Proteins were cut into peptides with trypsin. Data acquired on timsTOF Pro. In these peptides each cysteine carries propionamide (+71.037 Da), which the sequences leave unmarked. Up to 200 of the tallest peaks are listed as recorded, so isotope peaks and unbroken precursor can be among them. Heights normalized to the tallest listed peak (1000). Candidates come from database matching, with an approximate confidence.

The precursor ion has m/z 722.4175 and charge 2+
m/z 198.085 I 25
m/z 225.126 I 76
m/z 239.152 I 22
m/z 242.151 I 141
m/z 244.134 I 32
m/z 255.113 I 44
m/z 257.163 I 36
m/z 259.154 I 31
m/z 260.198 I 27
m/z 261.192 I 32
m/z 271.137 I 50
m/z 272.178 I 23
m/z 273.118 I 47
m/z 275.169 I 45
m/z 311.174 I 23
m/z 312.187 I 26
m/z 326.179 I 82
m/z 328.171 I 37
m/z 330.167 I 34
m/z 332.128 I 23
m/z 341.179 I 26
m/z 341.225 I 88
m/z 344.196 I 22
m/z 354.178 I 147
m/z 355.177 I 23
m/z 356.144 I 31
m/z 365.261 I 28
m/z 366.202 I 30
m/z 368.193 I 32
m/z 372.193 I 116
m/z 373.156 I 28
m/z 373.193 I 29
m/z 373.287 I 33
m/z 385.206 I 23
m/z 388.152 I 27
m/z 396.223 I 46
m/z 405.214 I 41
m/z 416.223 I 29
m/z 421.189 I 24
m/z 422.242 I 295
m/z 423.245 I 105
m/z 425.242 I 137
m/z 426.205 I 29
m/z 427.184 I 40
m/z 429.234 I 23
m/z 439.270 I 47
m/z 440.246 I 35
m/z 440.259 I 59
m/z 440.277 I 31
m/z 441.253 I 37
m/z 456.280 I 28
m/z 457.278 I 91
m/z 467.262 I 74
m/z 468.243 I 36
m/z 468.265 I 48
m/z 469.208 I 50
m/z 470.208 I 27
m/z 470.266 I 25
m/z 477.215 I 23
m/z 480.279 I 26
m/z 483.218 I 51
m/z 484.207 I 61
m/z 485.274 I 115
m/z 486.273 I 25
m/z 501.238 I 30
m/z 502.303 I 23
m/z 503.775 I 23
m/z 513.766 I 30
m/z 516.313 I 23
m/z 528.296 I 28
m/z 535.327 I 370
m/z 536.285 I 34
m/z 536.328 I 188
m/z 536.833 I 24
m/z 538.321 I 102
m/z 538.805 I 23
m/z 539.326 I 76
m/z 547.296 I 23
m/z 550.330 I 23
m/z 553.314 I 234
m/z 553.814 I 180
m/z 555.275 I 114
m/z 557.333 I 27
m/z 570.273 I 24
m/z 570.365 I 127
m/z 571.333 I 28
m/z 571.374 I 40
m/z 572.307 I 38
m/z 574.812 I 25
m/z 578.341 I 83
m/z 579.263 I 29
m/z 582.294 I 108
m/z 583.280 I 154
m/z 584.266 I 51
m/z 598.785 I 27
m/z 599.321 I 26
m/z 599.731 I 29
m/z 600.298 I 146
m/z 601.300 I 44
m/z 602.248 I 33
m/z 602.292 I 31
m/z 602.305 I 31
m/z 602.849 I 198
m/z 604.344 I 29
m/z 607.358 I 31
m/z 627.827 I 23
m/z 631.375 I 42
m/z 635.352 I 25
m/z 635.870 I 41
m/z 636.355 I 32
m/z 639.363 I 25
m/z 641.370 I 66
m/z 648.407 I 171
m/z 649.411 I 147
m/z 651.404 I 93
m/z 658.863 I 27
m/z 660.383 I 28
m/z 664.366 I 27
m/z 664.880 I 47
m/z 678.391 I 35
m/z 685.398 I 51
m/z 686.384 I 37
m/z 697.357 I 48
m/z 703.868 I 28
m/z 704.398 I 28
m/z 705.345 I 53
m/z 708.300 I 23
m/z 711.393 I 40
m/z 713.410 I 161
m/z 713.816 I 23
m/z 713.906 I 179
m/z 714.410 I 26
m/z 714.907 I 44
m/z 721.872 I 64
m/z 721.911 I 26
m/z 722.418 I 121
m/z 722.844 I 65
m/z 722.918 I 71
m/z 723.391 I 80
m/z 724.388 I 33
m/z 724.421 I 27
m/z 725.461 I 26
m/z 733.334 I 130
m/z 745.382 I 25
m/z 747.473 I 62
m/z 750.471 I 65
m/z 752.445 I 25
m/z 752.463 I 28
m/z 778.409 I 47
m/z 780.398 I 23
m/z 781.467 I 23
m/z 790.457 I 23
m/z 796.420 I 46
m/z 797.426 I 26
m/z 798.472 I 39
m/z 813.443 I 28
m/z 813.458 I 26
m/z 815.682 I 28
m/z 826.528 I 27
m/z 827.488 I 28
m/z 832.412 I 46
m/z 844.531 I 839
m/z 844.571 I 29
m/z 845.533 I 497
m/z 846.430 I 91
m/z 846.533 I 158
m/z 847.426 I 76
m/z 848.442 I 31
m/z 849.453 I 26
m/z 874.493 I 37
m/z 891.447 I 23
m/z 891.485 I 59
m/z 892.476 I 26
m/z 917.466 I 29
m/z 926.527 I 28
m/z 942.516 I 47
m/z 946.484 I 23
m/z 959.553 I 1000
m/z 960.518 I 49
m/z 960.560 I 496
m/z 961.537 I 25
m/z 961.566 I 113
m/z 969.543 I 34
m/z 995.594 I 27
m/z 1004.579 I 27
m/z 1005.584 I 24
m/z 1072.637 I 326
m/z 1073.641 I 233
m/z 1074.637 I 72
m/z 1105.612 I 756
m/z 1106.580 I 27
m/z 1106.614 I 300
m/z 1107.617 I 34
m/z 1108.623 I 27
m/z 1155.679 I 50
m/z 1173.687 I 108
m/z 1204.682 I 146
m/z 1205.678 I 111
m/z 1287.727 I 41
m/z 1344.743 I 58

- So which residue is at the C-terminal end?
  The residue is lysine (K).

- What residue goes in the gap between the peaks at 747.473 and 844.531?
  Here the gap is 97.058, a match for proline (P) with its residue mass of 97.053.

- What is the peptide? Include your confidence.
  #1 VGNTIDPVILFQK - secure, 99%

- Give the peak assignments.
  257.163 → y2-H2O
271.137 → b3
273.118 → GNT internal
275.169 → y2
330.167 → TID internal
354.178 → b4-H2O
372.193 → b4
373.193 → b4 13C
405.214 → y3-NH3
422.242 → y3
423.245 → y3 13C
425.242 → IDPV internal
457.278 → a5
467.262 → b5-H2O
468.243 → b5-NH3
468.265 → b5-H2O 13C
480.279 → y8²⁺
485.274 → b5
486.273 → b5 13C
502.303 → ILFQ internal
535.327 → y4
536.328 → y4 13C
570.365 → PVILF internal
571.374 → PVILF internal 13C
572.307 → a6
578.341 → y10-H2O²⁺
582.294 → b6-H2O
583.280 → b6-NH3
600.298 → b6
601.300 → b6 13C
602.305 → b6 13C2
631.375 → y5-NH3
635.352 → y11-H2O²⁺
648.407 → y5
649.411 → y5 13C
664.366 → y12-NH3²⁺
697.357 → b7
713.410 → precursor-H2O²⁺
713.906 → precursor-NH3²⁺
714.410 → precursor-NH3²⁺ 13C
714.907 → precursor-NH3²⁺ 13C2
722.418 → precursor²⁺
722.918 → precursor²⁺ 13C
747.473 → y6
778.409 → b8-H2O
796.420 → b8
797.426 → b8 13C
827.488 → y7-NH3
844.531 → y7
845.533 → y7 13C
846.533 → y7 13C2
891.485 → b9-H2O
892.476 → b9-NH3
942.516 → y8-NH3
959.553 → y8
960.560 → y8 13C
961.566 → y8 13C2
1004.579 → b10-H2O
1005.584 → b10-H2O 13C
1072.637 → y9
1073.641 → y9 13C
1074.637 → y9 13C2
1155.679 → y10-H2O
1173.687 → y10
1287.727 → y11
1344.743 → y12